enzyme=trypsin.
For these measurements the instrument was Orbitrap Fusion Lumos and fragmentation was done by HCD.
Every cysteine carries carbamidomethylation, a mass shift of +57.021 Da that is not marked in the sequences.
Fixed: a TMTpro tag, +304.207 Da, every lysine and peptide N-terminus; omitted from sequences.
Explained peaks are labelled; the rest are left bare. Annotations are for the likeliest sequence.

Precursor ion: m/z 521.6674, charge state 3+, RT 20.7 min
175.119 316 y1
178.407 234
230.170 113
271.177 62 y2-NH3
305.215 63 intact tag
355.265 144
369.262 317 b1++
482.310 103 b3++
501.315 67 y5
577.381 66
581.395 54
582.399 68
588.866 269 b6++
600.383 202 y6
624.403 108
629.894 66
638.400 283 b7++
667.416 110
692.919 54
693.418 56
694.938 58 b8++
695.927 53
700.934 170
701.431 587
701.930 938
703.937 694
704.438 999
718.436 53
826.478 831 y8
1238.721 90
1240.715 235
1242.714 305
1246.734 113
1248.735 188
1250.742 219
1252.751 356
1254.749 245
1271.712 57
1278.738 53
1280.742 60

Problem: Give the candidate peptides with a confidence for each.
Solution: KPEVGGVIR
Confidence: 99%

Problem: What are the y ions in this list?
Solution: y1, y5, y6 and y8.

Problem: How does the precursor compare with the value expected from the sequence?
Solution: Using the theoretical m/z of 521.6673, one obtains an error of +0.2 ppm.

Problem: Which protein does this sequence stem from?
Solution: Large ribosomal subunit protein uL11m (MRPL11, Q9Y3B7), residues 13 to 21.

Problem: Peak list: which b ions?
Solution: b1, b3, b6, b7 and b8.